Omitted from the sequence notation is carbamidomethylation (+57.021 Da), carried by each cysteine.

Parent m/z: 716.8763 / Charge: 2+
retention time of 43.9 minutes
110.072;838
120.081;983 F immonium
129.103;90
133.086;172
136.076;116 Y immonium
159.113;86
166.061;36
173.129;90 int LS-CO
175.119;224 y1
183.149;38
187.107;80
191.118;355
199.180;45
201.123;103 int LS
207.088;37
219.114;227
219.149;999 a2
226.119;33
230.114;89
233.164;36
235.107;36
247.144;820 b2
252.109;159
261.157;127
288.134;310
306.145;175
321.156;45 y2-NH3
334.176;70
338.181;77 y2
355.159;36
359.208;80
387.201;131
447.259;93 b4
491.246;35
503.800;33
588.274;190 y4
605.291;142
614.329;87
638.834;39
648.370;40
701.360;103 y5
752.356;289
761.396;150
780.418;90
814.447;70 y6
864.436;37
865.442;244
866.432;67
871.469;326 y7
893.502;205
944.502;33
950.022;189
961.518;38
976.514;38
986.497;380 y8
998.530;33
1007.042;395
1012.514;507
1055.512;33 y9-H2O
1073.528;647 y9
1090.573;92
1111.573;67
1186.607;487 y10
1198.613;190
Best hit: FVLSN(+0.98)GLLSYYR - 99%
Mods: deamidation on N5; Calculated mass: 1431.7398 Da; Precursor error: -1.2 ppm; Share of listed intensity explained: 48%; Cleavages seen: 9 of 11; Source protein: Oxysterol-binding protein 1 (OSBP, P22059); Location: 110-121; Taxon: Homo sapiens; Neutral mass: 1431.738 Da

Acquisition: The material is from Homo sapiens. Conditions of this sample: run type: fraction series; strain: MHCC97H; material: cells; health: hepatocellular carcinoma; method: Q Exactive, data-dependent LC-MS/MS; fraction: fraction 18. The fragments were produced by HCD.